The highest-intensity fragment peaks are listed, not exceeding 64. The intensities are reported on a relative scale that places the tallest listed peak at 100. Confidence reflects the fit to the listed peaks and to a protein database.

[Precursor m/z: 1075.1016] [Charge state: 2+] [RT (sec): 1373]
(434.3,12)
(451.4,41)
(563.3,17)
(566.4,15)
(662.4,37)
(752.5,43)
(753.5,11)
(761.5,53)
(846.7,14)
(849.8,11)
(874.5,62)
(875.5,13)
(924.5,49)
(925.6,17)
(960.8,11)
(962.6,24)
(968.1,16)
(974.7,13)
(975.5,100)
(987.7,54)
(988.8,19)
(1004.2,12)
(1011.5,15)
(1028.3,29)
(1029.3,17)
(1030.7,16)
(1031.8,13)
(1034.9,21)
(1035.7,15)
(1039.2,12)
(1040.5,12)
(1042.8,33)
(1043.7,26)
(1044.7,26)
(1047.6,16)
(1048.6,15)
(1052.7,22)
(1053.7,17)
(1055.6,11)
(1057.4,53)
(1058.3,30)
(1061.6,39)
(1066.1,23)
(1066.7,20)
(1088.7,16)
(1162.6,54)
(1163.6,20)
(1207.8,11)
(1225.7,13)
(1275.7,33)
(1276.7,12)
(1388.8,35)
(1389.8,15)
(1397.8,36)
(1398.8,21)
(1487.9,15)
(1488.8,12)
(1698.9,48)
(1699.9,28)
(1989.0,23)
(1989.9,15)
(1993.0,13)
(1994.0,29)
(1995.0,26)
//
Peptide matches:
* [+304.2071]-EEVVLLTHGDSVDK[+304.2071]: firm, 99%
PTMs: a TMTpro tag on the N-terminus and a TMTpro tag on K14
Molecular formula: C82[13C]14H159N19[15N]4O31
Monoisotopic mass: 2148.1923 Da
Share of listed intensity explained: 55%
Cleavages seen: 11 of 13
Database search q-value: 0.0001
Protein match: GMP synthase [glutamine-hydrolyzing] (GMPS, P49915)
Residues: 146-159
Taxon: Homo sapiens
Precursor neutral mass: 2148.189 Da
Ion assignments:
| m/z | ion |
|---|---|
| 874.5 | b5 |
| 987.7 | b6 |
| 1162.6 | y8 |
| 761.5 | b4 |
| 924.5 | y6 |
| 1698.9 | b13 |
| 752.5 | y4 |
| 451.4 | y1 |
| 1061.6 | y7 |
| 662.4 | b3 |
| 1397.8 | b10 |
| 1388.8 | y10 |
| 1275.7 | y9 |
| 1699.9 | b13 13C |
| 1066.1 | precursor-18^2 |
| 1398.8 | b10 13C |
| 1163.6 | y8 13C |
| 988.8 | b6 13C |
| 925.6 | y6 13C |
| 563.3 | b2 |
| 1088.7 | b7 |
| 566.4 | y2 |
| 1389.8 | y10 13C |
| 1487.9 | y11 |
| 875.5 | b5 13C |
| 1225.7 | b8 |
| 434.3 | b1 |
| 1488.8 | y11 13C |
| 1276.7 | y9 13C |
| 1207.8 | b8-18 |
| 753.5 | y4 13C |

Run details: The sample is from Homo sapiens. Experimental condition: strain: HEK293T; material: cultured cells; extract: AHA-labelled newly synthesized proteins, streptavidin enrichment. Protease: trypsin. Spectra were acquired by CID fragmentation; the instrument was Orbitrap Fusion Lumos. MS2 resolution: low (0.5 m/z tolerance).